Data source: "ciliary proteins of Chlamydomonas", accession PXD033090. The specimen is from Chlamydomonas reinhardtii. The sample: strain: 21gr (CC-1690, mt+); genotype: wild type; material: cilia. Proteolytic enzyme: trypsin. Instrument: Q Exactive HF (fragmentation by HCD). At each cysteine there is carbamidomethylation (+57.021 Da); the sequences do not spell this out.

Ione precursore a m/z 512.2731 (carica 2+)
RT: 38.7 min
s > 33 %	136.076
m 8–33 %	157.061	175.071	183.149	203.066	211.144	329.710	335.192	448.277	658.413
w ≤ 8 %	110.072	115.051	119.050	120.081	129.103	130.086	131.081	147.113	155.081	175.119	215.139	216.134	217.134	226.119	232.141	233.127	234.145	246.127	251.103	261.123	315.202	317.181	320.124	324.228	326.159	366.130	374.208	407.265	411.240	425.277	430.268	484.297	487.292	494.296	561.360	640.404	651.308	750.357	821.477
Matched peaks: 147.113: y1 +K, 234.145: y2 +S, 335.192: y3 +T, 448.277: y4 +I, 561.360: y5 +I, 658.413: y6 +P, 329.710: y6^2, 821.477: y7 +Y, 411.240: y7^2, 203.066: b2 +SD, 366.130: b3 +Y, 129.103: y1-18, 130.086: y1-17, 216.134: y2-18, 317.181: y3-18, 430.268: y4-18, 640.404: y6-18, 175.071: a2, 183.149: int. PI-28, 211.144: int. PI, 215.139: int. IT, 233.127: int. YP-28, 261.123: int. YP, 324.228: int. PII, 374.208: int. YPI, 425.277: int. PIIT, 487.292: int. YPII, 136.076: imm. Y
What it could be:
* SDYPIITSK - 99%
Elemental formula: C46H74N10O16
Monoisotopic mass: 1022.5284 Da
Error: +3.1 ppm
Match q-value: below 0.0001
Protein's organism: Chlamydomonas reinhardtii
Measured neutral mass: 1022.532 Da